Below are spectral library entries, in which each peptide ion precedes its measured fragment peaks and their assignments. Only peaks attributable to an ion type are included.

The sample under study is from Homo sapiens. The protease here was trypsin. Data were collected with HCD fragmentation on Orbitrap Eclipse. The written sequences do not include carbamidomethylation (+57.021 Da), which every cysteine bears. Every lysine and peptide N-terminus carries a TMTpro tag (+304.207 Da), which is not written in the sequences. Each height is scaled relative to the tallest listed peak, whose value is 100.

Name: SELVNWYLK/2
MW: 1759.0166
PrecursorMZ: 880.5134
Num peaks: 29
136.075 9 imm Y
159.091 18 imm W
273.134 9 internal NW-CO
301.129 10 internal NW
305.213 51 cleaved tag
364.250 10 a1
392.245 35 b1
451.318 98 y1
464.191 10 internal NWY
493.292 19 a2
503.277 11 b2-H2O
521.287 84 b2
564.402 51 y2
606.375 27 a3
634.370 100 b3
705.443 12 a4
727.464 38 y3
733.438 65 b4
819.486 7 a5
847.480 76 b5
913.540 22 y4
1005.563 14 a6
1027.582 16 y5
1033.558 26 b6
1168.624 9 a7
1169.629 10 a7 13C
1179.598 5 b7-NH3
1196.621 14 b7
1309.704 6 b8
Confidence in the match: confident, 99%

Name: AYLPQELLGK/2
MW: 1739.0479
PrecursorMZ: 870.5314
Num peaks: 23
136.075 3 imm Y
198.123 6 internal PQ-CO
226.118 24 internal PQ
258.107 2 internal QE
305.214 29 cleaved tag
348.256 26 a1
355.161 30 internal PQE
371.192 3 internal QEL
376.251 86 b1
451.320 14 y1
468.245 21 internal LPQE
508.341 43 y2
511.319 22 a2
539.314 100 b2
581.329 6 internal PQELL
621.425 17 y3
624.403 18 a3
652.398 51 b3
734.508 11 y4
863.553 4 y5
877.505 4 b5
1006.550 5 b6
1088.661 16 y7
Confidence in the match: confident, 99%